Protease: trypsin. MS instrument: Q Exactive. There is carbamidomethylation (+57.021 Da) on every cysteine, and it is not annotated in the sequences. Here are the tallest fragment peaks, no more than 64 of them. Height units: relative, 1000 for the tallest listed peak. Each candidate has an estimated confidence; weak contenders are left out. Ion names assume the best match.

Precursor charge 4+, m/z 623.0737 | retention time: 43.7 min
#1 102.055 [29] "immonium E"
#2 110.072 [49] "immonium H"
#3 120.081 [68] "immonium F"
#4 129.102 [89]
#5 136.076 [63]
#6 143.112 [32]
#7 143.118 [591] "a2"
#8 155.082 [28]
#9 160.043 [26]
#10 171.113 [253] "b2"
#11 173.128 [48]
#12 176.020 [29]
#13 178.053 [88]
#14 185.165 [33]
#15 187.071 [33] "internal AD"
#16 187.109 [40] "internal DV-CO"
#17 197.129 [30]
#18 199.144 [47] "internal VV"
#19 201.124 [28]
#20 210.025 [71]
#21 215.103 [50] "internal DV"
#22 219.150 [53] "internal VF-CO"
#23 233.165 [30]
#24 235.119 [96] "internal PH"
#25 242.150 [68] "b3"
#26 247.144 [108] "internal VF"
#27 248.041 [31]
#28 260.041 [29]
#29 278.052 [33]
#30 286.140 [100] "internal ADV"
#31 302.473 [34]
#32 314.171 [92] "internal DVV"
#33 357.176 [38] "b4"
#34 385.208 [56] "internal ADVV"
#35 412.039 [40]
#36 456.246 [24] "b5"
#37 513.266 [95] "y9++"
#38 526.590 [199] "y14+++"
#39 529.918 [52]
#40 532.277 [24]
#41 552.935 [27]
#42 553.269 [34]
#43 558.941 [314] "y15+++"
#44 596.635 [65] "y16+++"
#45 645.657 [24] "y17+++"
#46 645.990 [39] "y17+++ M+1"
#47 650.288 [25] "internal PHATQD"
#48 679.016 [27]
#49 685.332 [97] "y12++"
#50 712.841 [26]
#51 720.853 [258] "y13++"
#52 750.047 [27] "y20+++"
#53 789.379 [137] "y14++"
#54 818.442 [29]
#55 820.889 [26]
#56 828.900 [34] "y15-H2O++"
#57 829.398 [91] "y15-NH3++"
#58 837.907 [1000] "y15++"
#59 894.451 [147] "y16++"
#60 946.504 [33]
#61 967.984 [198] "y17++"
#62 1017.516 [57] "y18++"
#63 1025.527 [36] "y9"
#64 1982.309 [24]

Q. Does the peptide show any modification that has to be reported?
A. No, there is none to report.

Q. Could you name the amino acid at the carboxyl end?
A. Arginine (R).

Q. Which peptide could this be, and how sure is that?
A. GLADVVFLPHATQDNAHRAEATR
Certainty: near certain, 99%